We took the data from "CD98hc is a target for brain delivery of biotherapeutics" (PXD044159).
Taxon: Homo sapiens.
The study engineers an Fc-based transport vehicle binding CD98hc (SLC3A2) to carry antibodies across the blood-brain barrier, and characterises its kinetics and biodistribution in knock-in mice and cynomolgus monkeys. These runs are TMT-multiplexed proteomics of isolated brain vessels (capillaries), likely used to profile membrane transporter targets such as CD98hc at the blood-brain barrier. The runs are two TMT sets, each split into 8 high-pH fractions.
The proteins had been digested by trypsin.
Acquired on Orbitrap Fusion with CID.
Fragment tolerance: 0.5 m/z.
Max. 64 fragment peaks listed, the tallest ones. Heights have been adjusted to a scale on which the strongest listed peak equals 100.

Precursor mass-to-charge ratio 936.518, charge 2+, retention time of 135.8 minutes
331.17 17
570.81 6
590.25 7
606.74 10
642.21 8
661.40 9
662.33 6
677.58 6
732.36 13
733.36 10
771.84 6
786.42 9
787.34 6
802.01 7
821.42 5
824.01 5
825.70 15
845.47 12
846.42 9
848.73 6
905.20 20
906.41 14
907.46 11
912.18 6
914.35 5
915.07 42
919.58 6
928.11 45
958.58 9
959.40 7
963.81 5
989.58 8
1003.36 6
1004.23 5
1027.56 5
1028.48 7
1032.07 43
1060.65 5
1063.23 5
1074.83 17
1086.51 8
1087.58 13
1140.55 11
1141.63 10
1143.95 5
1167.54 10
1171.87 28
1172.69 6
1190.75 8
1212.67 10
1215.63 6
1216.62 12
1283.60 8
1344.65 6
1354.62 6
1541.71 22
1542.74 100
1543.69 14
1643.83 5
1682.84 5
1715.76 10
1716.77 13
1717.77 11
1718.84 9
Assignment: [TMT6plex]-TPTQEQLLAAAMAAAR
Certainty: 99%
Alternative assignments: nothing close
Calculated monoisotopic mass: 1871.0138 Da
Explained intensity: 20%
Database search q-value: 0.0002
Precursor neutral mass: 1871.021 Da
Matched peaks:
331.17 17 b(1)
570.81 6 ?
590.25 7 y(6)
606.74 10 ?
642.21 8 ?
661.40 9 y(7)
662.33 6 ?
677.58 6 ?
732.36 13 y(8)
733.36 10 ?
771.84 6 y(15)^2
786.42 9 b(5)
787.34 6 ?
802.01 7 ?
821.42 5 ?
824.01 5 ?
825.70 15 ?
845.47 12 y(9)
846.42 9 ?
848.73 6 ?
905.20 20 ?
906.41 14 ?
907.46 11 ?
912.18 6 ?
914.35 5 b(6)
915.07 42 ?
919.58 6 ?
928.11 45 ?
958.58 9 y(10)
959.40 7 y(10) M+1
963.81 5 ?
989.58 8 ?
1003.36 6 ?
1004.23 5 ?
1027.56 5 b(7)
1028.48 7 ?
1032.07 43 ?
1060.65 5 ?
1063.23 5 ?
1074.83 17 ?
1086.51 8 y(11)
1087.58 13 ?
1140.55 11 b(8)
1141.63 10 b(8) M+1
1143.95 5 ?
1167.54 10 ?
1171.87 28 ?
1172.69 6 ?
1190.75 8 ?
1212.67 10 ?
1215.63 6 y(12)
1216.62 12 ?
1283.60 8 ?
1344.65 6 ?
1354.62 6 ?
1541.71 22 y(15)
1542.74 100 ?
1543.69 14 ?
1643.83 5 ?
1682.84 5 ?
1715.76 10 ?
1716.77 13 ?
1717.77 11 ?
1718.84 9 ?